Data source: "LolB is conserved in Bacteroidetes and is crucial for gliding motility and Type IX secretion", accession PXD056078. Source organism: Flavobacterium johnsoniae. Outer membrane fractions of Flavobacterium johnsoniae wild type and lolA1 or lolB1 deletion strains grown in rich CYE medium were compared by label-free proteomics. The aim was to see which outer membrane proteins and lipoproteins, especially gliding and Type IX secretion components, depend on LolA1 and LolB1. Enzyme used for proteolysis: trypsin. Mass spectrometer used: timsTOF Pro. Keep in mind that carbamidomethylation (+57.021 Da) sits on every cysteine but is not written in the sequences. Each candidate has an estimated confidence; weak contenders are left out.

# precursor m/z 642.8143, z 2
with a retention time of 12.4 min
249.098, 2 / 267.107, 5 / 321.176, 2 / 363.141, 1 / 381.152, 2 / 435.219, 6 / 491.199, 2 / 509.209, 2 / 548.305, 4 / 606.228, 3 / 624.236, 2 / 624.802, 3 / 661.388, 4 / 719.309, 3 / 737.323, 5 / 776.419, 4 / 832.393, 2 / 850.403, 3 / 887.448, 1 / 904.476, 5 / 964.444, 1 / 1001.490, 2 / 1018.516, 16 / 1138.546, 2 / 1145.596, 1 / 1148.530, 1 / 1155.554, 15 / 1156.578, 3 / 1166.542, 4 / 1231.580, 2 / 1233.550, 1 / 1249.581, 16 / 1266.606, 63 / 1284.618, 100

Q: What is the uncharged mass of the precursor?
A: Evaluating 2 × (m/z − 1.00728) gives 1283.614 Da.

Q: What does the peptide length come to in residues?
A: Number of residues: 11.

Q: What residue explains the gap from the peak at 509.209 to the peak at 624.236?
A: Observed difference: 115.027. Matching residue: aspartate (D). Residue mass: 115.027.

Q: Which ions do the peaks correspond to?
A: y(3)+ 321.18 | y(4)+ 435.22 | y(5)+ 548.31 | y(6)+ 661.39 | y(7)+ 776.42 | y(8)+ 904.48 | y(9)+ 1018.52 | y(10)+ 1155.55 | b(2)+ 267.11 | b(3)+ 381.15 | b(4)+ 509.21 | b(5)+ 624.24 | b(6)+ 737.32 | b(7)+ 850.40 | b(8)+ 964.44 | y(8)-NH3+ 887.45 | y(9)-NH3+ 1001.49 | y(10)-NH3+ 1138.55 | b(2)-H2O+ 249.10 | b(3)-H2O+ 363.14 | b(4)-H2O+ 491.20 | b(5)-H2O+ 606.23 | b(6)-H2O+ 719.31 | b(7)-H2O+ 832.39 | precursor+ 1284.62

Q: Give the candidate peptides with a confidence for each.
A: Q(+0.98)HNQDLINSSK
ID confidence: very high, 99%

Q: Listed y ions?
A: y3, y4, y5, y6, y7, y8, y9 and y10.

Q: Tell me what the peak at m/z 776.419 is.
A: Ion y(7)+ is the peak at m/z 776.419: the last 7 residues (DLINSSK), charge 1+.

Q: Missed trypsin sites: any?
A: None.

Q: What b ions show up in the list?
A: b2, b3, b4, b5, b6, b7 and b8.